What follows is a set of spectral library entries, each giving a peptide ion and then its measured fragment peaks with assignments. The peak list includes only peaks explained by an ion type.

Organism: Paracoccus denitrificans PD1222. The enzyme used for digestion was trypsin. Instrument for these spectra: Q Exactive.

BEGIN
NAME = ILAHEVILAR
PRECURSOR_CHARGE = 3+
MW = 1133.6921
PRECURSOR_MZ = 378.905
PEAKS
837.493/2 (y7)
700.437/14 (y6)
663.385/2 (b6)
571.396/9 (y5)
472.324/6 (y4)
454.770/4 (y8(2+))
451.232/2 (internal LAHE)
419.251/12 (y7(2+))
359.240/6 (y3)
338.146/4 (internal AHE)
322.188/3 (internal LAH)
267.109/4 (internal HE)
246.156/3 (y2)
227.176/6 (b2)
209.104/11 (internal AH)
199.181/24 (a2)
185.129/1 (internal LA)
181.109/4 (internal AH-28)
175.119/12 (y1)
158.094/2 (y1-17)
157.134/2 (internal LA-28)
112.088/2 (R-17 immonium)
110.072/16 (H immonium)
102.056/2 (E immonium)
86.097/100 (L/I immonium)
END
How sure: 99%

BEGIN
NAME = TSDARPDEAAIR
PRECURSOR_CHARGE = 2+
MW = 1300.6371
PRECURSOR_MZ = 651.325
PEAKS
1127.517/4 (b11)
943.417/4 (b9)
771.402/18 (y7)
743.331/15 (b7)
559.319/24 (y5)
531.255/11 (b5)
499.773/100 (y9(2+))
430.280/13 (y4)
189.088/18 (b2)
187.071/11 (internal DA)
175.119/43 (y1)
171.078/4 (b2-18)
END
How sure: 99%